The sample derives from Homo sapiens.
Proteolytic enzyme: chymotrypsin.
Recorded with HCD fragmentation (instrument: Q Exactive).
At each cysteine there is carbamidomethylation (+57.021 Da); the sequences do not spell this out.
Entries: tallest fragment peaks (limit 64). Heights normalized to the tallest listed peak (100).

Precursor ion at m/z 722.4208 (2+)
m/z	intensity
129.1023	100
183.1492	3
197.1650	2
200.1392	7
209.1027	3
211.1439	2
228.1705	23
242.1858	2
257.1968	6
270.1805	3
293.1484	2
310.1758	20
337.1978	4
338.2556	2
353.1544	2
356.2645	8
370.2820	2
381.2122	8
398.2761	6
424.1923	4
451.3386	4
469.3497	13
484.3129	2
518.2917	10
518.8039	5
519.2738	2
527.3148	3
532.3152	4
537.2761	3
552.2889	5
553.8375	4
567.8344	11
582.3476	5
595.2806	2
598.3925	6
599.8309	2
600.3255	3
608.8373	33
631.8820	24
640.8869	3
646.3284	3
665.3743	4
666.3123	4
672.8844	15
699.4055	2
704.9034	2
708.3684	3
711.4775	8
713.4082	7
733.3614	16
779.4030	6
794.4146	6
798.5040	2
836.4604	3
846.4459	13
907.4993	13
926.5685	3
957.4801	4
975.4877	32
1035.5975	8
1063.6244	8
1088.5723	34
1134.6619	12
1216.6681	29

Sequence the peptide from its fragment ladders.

For the precursor at m/z 722.4208 in charge state 2+, the neutral mass is 1442.827 Da.

From the C-terminus, the y series, with water plus one proton (19.018) as its origin:
y2 310.1758: +291.1580 = possibly K + Y (order not shown)
y3 381.2122: +71.0364 = A
y5 646.3284: +265.1162 = possibly H + Q (order not shown)
y6 733.3614: +87.0330 = S
y7 846.4459: +113.0845 = L/I
y8 975.4877: +129.0418 = E
y9 1088.5723: +113.0846 = L/I
y10 1216.6681: +128.0958 = K
The gap from the last y ion to the whole peptide (MH+) is 227.17, which corresponds to possibly K + V (order not shown)

The b ions, taken from the N-terminus, build up from a proton (1.007):
b2 228.1705: +227.1632 = possibly K + V (order not shown)
b3 356.2645: +128.0940 = K
b4 469.3497: +113.0852 = L/I
b5 598.3925: +129.0428 = E
b6 711.4775: +113.0850 = L/I
b7 798.5040: +87.0265 = S
b8 926.5685: +128.0645 = Q
b9 1063.6244: +137.0559 = H
b10 1134.6619: +71.0375 = A
Subtracting water and the last b ion from MH+: 291.16 = possibly K + Y (order not shown)

These singly charged ions give only part of the sequence: <gap 227.1632>KLELSQHA<gap 291.1580>. Mass does not tell L from I, so L stands for either.

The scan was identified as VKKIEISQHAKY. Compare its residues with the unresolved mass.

Gap 227.1632 -> VK (227.163)
Gap 291.1580 -> KY (291.158)
The whole peptide comes to 1442.825 Da, against 1442.827 measured.

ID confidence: 99%
Ions assigned: y9 (1088.5723), y10 2+ (608.8373), y8 (975.4877), y10 (1216.6681), b11 2+ (631.8820), b2 (228.1705), y2 (310.1758), y6 (733.3614), y11 2+ (672.8844), b4 (469.3497), y7 (846.4459), b10 (1134.6619), b10 2+ (567.8344), y3 (381.2122), b3 (356.2645), b6 (711.4775), b9 (1063.6244), precursor-H2O 2+ (713.4082), int(AK) (200.1392), int(KK) (257.1968), b5 (598.3925), b4-H2O (451.3386), b9 2+ (532.3152), int(HAK) (337.1978), int(SQHA) (424.1923), y8-H2O (957.4801), b8 (926.5685), int(HA) (209.1027), y5 (646.3284), y10-NH3 2+ (600.3255), int(KKI) (370.2820), b3-H2O (338.2556), y2-NH3 (293.1484), int(KI) (242.1858), y10-H2O 2+ (599.8309), int(SQH) (353.1544), b7 (798.5040), b2-NH3 (211.1439), int(KIEI) (484.3129)